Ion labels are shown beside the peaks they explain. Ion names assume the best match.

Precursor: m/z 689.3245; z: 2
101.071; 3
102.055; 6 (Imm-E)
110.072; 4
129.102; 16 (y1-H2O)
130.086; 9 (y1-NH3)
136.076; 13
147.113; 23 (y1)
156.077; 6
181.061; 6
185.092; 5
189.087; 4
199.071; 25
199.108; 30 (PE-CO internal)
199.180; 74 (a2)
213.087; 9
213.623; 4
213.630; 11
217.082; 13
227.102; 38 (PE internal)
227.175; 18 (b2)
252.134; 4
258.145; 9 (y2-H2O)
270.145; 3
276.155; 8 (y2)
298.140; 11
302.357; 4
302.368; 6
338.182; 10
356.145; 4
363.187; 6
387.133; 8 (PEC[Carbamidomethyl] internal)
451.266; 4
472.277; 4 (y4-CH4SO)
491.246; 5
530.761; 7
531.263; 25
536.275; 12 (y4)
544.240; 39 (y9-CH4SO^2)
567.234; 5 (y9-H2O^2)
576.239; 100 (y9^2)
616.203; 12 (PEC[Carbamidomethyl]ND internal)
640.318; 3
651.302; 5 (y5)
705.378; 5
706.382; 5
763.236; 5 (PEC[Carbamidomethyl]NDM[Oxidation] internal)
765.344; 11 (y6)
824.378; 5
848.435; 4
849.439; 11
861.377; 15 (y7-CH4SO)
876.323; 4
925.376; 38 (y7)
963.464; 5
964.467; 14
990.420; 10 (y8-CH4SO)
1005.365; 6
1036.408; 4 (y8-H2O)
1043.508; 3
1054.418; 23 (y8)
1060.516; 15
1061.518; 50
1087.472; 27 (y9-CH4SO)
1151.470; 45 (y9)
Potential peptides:
* LLPEC[Carbamidomethyl]NDM[Oxidation]LEK [0.99]
Mods: carbamidomethylation on C5 and oxidation on M8
Precursor mass error: +2.1 ppm
Matched intensity: 65%
Cleavages seen: 8 of 10
From protein: Type 4 apparatus protein DotY (dotY, Q5ZYR7)
Taxon: Legionella pneumophila
Neutral mass: 1376.634 Da
Order not fixed by the main ion series: M8-L9

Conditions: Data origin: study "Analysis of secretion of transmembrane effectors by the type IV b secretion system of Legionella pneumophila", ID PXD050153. Sample origin: Legionella pneumophila. Protease for the digest: trypsin. Recorded with HCD fragmentation (instrument: Q Exactive).